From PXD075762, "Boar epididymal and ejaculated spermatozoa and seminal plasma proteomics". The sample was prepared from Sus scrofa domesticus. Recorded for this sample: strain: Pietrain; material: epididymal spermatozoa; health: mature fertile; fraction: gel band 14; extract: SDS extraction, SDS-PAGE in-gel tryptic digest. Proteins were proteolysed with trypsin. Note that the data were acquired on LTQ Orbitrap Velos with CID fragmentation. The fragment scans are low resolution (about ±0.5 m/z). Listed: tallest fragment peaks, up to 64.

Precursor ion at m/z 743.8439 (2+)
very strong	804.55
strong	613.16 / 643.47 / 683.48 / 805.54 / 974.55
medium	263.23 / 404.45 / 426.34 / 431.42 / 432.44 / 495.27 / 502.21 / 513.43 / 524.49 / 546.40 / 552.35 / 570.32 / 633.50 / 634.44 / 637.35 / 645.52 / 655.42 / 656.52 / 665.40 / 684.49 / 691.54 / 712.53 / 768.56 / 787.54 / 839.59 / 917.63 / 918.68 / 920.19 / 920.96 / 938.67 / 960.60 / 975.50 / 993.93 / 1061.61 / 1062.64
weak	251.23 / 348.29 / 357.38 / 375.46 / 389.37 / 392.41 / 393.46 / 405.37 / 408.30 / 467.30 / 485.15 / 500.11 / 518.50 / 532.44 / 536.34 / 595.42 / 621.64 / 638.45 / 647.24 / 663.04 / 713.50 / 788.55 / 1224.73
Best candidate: FDYSGIGNSDGNLK - 99%
Modified residues: none; Molecular formula: C64H95N17O24; Monoisotopic mass: 1485.6736 Da; Intensity explained: 62%; Bonds covered: 8 of 13; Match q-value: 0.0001; Order not fixed by the main ion series: F1-D2, G7-N8, G11-K14
Assigned peaks: 263.23 -> b2; 357.38 -> y3-17; 408.30 -> b3-18; 426.34 -> b3; 431.42 -> y4; 495.27 -> b4-18; 513.43 -> b4; 546.40 -> y5; 552.35 -> b5-18; 570.32 -> b5; 613.16 -> y12^2; 633.50 -> y6; 655.42 -> a6; 665.40 -> b6-18; 683.48 -> b6; 684.49 -> b6 iso1; 787.54 -> y8-17; 788.55 -> y8-17 iso1; 804.55 -> y8; 805.54 -> y8 iso1; 917.63 -> y9; 918.68 -> y9 iso1; 974.55 -> y10; 975.50 -> y10 iso1; 1061.61 -> y11; 1062.64 -> y11 iso1; 1224.73 -> y12